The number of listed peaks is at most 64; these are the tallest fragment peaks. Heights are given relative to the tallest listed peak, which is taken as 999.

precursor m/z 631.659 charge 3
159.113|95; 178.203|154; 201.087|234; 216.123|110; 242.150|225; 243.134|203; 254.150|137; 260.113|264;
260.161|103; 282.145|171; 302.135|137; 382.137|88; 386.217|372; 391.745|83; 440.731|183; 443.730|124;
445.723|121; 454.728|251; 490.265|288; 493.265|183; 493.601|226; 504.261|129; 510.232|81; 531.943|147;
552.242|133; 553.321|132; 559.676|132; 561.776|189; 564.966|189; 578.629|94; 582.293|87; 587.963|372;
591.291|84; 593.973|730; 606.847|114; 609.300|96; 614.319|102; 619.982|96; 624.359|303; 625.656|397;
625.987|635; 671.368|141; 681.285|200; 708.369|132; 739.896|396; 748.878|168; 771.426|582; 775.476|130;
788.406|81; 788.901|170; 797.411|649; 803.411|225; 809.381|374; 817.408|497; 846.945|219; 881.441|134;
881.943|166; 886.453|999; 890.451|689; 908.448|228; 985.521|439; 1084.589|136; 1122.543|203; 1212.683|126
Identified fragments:
* 886.453 = y7
* 593.973 = y15+++
* 797.411 = y13++
* 625.987 = precursor-NH3+++
* 771.426 = y6
* 817.408 = b14++
* 985.521 = y8
* 625.656 = precursor-H2O+++
* 739.896 = y12++
* 809.381 = b7
* 386.217 = y6++
* 624.359 = y5
* 454.728 = b8++
* 201.087 = b2
* 908.448 = b8
* 242.150 = y2-H2O
* 846.945 = y14++
* 243.134 = y2-NH3
* 1122.543 = b10
* 681.285 = b6
* 564.966 = y14+++
* 561.776 = b10++
* 493.265 = y8++
* 282.145 = b3-H2O
* 788.901 = y13-NH3++
* 748.878 = b13++
* 881.943 = y15-NH3++
* 531.943 = y13+++
* 671.368 = y11++
* 302.135 = internal SVD
* 1084.589 = y9
* 881.441 = b15++
* 552.242 = b5
* 553.321 = y4
* 504.261 = b9++
* 1212.683 = y10
* 443.730 = y7++
* 445.723 = b8-H2O++
* 606.847 = y10++
* 260.161 = y2
* 382.137 = internal DHE
* 510.232 = internal DHEK
* 788.406 = y13-H2O++
Leading candidate: (+42.01)-ASVDHEKVVDFARHQL (prob. 0.99)
PTMs: acetylation on the N-terminus | Calculated monoisotopic mass: 1891.9541 Da | Matched intensity: 75% | Cleavages seen: 15 of 15 | Protein: Uncharacterized protein (PHYPA_021021, A0A2K1J8R2) | Residues: 2-17 | Species: Physcomitrium patens | Neutral mass: 1891.955 Da | Stretches of unproven order: none

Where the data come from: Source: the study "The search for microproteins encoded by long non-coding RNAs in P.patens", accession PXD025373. Source species: Physcomitrium patens. Endogenous peptide extraction as described previously; LC-MS/MS on a Q Exactive HF. Sample details: material: gametophore; extract: endogenous peptides. Take into account that no protease digestion was applied to these peptides. Fragment spectra were generated by HCD and measured on Q Exactive HF.